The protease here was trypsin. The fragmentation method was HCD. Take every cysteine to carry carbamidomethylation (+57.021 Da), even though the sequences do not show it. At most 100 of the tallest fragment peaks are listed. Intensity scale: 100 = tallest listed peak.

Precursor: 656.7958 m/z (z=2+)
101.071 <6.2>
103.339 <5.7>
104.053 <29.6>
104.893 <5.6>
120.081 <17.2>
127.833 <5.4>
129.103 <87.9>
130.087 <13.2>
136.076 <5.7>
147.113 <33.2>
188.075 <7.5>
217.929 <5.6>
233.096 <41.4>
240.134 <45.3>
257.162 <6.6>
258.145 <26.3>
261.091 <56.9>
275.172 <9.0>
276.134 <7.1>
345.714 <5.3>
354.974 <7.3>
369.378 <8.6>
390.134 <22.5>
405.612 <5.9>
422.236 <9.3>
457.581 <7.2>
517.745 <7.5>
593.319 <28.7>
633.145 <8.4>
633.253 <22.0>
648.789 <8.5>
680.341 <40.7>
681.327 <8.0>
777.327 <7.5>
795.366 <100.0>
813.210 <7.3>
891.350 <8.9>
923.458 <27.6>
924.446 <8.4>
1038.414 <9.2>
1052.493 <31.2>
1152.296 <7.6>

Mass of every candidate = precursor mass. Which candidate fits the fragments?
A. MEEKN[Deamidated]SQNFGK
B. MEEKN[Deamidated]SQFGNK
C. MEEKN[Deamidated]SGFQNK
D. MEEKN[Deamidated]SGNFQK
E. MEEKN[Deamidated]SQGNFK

Candidate D: MEEKN[Deamidated]SGNFQK. b and y ions that find a matching peak: 8 for A, 8 for B, 8 for C, 12 for D and 8 for E.

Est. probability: 98%
Fragment assignments:
- y1, 147.113
- y2, 275.172
- y3, 422.236
- y6, 680.341
- y7, 795.366
- y8, 923.458
- y9, 1052.493
- b2, 261.091
- b3, 390.134
- b5, 633.253
- b8, 891.350
- b9, 1038.414
- y1-H2O, 129.103
- y1-NH3, 130.087
- y2-H2O, 257.162
- y2-NH3, 258.145
- y9-H2O++, 517.745
- a2, 233.096
- FQ internal, 276.134
- Q immonium, 101.071
- M immonium, 104.053
- F immonium, 120.081